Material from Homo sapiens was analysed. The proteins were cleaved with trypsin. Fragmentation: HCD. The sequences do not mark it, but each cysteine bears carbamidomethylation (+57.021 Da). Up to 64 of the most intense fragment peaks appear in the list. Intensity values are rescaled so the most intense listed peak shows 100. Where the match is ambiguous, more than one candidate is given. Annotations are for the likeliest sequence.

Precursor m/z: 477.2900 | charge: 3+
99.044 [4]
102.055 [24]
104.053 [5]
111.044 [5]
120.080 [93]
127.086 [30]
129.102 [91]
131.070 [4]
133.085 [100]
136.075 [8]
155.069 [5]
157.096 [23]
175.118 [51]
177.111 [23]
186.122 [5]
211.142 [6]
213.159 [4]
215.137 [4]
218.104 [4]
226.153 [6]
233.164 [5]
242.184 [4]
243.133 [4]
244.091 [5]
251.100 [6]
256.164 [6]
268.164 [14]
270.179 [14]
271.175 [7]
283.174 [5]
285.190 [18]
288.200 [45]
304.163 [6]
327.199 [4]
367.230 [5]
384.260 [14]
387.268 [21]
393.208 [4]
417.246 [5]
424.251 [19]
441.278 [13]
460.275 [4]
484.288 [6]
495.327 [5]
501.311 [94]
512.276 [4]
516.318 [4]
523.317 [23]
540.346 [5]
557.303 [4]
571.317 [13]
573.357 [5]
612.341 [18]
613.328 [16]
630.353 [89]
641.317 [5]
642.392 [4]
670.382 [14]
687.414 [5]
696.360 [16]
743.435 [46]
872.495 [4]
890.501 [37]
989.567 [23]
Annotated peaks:
175.118	y1
288.200	y2
387.268	y3
501.311	y4
630.353	y5
743.435	y6
890.501	y7
989.567	y8
441.278	b4
540.346	b5
687.414	b6
271.175	y2-17
484.288	y4-17
612.341	y5-18
613.328	y5-17
872.495	y7-18
424.251	b4-17
523.317	b5-17
670.382	b6-17
285.190	a3
213.159	int VL
215.137	int LE-28
242.184	int LK
243.133	int LE
244.091	int EN
327.199	int NVI
102.055	Imm-E
120.080	Imm-F
Top candidate: [Carbamyl]-GVLKVFLENVIR - moderate, 65% or GVLK[Carbamyl]VFLENVIR - very weak, 35%
Positional isomers that this scan does not fully resolve.
Protein match: Histone H4 (H4C1, P62805) | Species: Homo sapiens | Observed mass: 1428.848 Da